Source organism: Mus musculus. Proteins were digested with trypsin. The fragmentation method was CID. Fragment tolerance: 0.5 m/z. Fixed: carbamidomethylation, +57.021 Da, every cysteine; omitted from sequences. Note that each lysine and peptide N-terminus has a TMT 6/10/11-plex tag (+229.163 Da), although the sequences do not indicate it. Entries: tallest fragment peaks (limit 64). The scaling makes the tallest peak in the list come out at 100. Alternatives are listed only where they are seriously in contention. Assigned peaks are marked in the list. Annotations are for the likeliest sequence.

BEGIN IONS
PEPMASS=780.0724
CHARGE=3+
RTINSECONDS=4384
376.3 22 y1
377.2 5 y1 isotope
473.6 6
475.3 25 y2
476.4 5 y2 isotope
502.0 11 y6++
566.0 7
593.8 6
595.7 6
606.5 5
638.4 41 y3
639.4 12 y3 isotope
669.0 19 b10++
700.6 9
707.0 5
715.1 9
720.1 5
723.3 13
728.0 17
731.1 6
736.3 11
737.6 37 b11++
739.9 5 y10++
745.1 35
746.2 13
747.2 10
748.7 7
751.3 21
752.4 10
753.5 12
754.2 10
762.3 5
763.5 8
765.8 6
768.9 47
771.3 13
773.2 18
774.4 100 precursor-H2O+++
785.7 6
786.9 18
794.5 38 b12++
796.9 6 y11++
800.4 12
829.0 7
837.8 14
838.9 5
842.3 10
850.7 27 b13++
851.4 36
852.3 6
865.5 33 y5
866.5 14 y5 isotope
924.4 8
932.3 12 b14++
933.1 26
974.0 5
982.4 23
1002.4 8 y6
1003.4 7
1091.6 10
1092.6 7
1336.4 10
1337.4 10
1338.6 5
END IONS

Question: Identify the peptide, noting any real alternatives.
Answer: {"AGQMENTNNFHNLYVK": 0.99}

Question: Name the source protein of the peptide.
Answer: Adenylate cyclase type 2 (Adcy2, Q80TL1), residues 268 to 283.